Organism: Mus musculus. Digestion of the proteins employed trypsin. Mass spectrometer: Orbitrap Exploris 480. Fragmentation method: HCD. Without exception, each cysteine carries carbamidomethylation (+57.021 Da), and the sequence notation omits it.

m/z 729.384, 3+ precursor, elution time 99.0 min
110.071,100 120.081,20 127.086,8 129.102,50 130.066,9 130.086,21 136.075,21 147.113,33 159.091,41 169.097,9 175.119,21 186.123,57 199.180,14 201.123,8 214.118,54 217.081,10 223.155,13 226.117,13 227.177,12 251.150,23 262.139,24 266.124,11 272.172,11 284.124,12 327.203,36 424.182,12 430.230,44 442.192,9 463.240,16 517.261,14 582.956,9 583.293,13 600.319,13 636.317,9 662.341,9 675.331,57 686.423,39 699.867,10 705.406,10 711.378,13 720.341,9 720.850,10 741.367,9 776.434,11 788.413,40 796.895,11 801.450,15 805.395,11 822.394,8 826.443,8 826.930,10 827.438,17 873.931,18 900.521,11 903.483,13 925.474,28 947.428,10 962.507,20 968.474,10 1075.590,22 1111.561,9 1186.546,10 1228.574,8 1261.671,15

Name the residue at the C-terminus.
K (lysine).

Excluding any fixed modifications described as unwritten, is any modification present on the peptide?
Negative.

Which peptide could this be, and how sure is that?
1) NVLLHQAGEIWHISASPADK, 99%

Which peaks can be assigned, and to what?
y1: 147.11
y2: 262.14
y4: 430.23
y5: 517.26
y7: 675.33
y8: 788.41
y9: 925.47
y9²⁺: 463.24
y10: 1111.56
y14²⁺: 741.37
y15²⁺: 805.40
y16²⁺: 873.93
b2: 214.12
b3: 327.20
b6: 705.41
b7: 776.43
b9: 962.51
b10: 1075.59
b11: 1261.67
b12²⁺: 699.87
y1-H2O: 129.10
y1-NH3: 130.09
y15-NH3²⁺: 796.90
b15-H2O²⁺: 826.44
b15-NH3²⁺: 826.93
a2: 186.12
internal PA: 169.10
internal LL-CO: 199.18
internal IS: 201.12
internal LH-CO: 223.16
internal LL: 227.18
internal LH: 251.15
internal HQ: 266.12
internal PAD: 284.12
immonium H: 110.07
immonium W: 159.09
b15-NH3²⁺ 13C: 827.44

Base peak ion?
Ion immonium H is the peak at m/z 110.071: the immonium ion of histidine.

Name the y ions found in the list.
y1, y2, y4, y5, y7, y8, y9, y10, y14, y15 and y16.